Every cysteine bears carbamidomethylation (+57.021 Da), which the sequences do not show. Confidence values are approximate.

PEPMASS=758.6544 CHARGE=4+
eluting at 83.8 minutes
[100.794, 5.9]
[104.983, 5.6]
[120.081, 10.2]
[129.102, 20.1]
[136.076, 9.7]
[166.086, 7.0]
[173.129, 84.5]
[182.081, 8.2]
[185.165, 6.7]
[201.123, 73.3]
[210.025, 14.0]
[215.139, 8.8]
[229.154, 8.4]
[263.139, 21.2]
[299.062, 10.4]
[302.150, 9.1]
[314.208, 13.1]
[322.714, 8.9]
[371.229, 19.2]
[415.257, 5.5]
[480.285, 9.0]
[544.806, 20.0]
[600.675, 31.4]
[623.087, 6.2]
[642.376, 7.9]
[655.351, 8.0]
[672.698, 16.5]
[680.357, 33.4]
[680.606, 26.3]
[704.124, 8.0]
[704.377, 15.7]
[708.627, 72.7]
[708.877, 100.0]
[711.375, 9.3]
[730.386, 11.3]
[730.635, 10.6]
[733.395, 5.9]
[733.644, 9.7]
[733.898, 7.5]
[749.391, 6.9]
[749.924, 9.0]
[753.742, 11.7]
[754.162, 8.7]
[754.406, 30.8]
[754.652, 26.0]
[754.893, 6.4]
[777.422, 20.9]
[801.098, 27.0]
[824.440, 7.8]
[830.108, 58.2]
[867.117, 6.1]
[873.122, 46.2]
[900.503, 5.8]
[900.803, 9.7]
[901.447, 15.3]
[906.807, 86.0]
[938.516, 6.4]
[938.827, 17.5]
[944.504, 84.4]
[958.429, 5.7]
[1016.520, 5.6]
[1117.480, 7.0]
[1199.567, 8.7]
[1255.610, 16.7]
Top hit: TVLTESAAKN(deam)TDAVRAAKDEVSESRRLL
Match probability: 80%
Alternatives: n/a
Observed mass: 3030.588 Da
Annotated peaks: 173.13 is a2 | 201.12 is b2 | 215.14 is int LT | 314.21 is b3 | 322.71 is y5 2+ | 415.26 is b4 | 480.29 is y8 2+ | 544.81 is y9 2+ | 600.68 is y16 3+ | 672.70 is y18 3+ | 680.36 is y25 4+ | 680.61 is y25 4+ iso1 | 708.63 is y26 4+ | 708.88 is y26 4+ iso1 | 733.40 is y27 4+ | 733.64 is y27 4+ iso1 | 733.90 is y27 4+ iso2 | 753.74 is y20 3+ | 754.41 is parent-NH3 4+ | 754.65 is parent-NH3 4+ iso1 | 777.42 is y21 3+ | 801.10 is y22 3+ | 830.11 is y23 3+ | 873.12 is y24 3+ | 900.50 is y16 2+ | 906.81 is y25 3+ | 944.50 is y26 3+ | 1016.52 is b10

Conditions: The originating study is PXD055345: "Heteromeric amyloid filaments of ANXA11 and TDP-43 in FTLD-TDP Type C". Sampled organism(s): Homo sapiens. The sample: material: prefrontal cortex, sarkosyl-insoluble filament extract; clinical group: FTLD-TDP type C; extract: sarkosyl-insoluble, chymotrypsin digest; fraction: 3. Peptides were produced with chymotrypsin as the protease. Precursors were fragmented using HCD; instrument: Q Exactive Plus.